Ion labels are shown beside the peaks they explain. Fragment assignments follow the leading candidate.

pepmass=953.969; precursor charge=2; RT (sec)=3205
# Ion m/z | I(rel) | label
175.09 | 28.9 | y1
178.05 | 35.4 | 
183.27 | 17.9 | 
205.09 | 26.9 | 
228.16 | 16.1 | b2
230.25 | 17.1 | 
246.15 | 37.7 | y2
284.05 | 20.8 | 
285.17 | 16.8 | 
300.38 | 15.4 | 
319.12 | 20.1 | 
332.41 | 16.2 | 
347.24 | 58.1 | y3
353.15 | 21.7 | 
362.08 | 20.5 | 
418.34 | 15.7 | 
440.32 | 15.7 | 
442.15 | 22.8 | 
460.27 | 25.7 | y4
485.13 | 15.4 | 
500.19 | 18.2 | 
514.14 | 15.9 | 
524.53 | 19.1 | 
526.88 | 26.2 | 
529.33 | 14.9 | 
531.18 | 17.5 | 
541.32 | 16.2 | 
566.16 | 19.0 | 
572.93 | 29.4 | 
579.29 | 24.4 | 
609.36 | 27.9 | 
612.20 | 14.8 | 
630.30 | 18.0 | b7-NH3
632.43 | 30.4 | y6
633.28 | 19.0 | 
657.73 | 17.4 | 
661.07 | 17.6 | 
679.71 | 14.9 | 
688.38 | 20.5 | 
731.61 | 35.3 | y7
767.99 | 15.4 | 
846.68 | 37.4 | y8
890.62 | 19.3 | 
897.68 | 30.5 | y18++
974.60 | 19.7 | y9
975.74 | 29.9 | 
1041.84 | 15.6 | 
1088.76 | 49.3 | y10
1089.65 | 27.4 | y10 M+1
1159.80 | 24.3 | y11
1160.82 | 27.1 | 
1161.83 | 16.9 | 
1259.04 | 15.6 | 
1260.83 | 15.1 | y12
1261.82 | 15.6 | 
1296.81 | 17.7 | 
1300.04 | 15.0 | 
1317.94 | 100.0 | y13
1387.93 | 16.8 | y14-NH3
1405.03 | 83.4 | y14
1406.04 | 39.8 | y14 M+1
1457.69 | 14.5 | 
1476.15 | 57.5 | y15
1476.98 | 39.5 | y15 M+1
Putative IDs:
1. INGM(+15.99)ASGTANQDVTALTAR (99%)
Modifications: oxidation on M4
Elemental formula: C76H131N25O30S
Theoretical neutral mass: 1905.9214 Da
Share of listed intensity explained: 49%
Backbone bonds with an ion: 16 of 18
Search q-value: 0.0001
From protein: SLH family protein (DR_1124, Q9RVA5)
Protein positions: 143-161
Order not shown by the fragments: G3-M4, T14-A15

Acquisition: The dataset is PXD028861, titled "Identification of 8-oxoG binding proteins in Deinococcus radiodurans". The sample was taken from Deinococcus radiodurans R1 = ATCC 13939 = DSM 20539. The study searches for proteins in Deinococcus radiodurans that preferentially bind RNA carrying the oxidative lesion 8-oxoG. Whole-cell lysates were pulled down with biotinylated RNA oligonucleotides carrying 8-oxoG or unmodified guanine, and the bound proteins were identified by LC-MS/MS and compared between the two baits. The protein sample was treated with trypsin for digestion. Fragmentation method: HCD. MS2 resolution: low (0.5 m/z tolerance).